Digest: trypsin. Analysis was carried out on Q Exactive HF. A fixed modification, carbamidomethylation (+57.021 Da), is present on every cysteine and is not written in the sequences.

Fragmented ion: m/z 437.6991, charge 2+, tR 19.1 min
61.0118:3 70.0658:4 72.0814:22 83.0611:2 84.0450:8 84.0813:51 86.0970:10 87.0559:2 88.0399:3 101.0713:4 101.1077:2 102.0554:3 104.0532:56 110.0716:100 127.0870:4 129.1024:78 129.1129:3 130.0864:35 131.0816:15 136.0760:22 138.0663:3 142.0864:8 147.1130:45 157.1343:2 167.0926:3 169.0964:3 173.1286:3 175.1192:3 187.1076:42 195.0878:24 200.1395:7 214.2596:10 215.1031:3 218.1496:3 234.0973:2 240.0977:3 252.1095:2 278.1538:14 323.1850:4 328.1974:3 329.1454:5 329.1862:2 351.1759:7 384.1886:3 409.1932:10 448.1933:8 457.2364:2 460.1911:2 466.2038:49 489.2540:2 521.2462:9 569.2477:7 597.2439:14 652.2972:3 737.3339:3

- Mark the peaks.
  imm(V) at 72.0814; imm(K-NH3) at 84.0813; imm(D) at 88.0399; imm(K) at 101.1077; imm(M) at 104.0532; imm(H) at 110.0716; y1-H2O at 129.1024; y1-NH3 at 130.0864; y1 at 147.1130; a2 at 167.0926; internal VD-CO at 187.1076; b2 at 195.0878; internal VD at 215.1031; b3-H2O at 234.0973; b3 at 252.1095; y2 at 278.1538; a4 at 323.1850; internal GGVD at 329.1454; b4 at 351.1759; y3 at 409.1932; b5-H2O at 448.1933; b5 at 466.2038; a6 at 569.2477; b6 at 597.2439; y7 at 737.3339

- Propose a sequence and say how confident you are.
  HGGVDMMK
ID confidence: 0.99
Next best: none in contention

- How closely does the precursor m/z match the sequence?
  m/z (calc) = 437.6991; error = -0.1 ppm.

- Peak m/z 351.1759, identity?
  m/z 351.1759, ion b4, the first 4 residues (HGGV), charge 1+.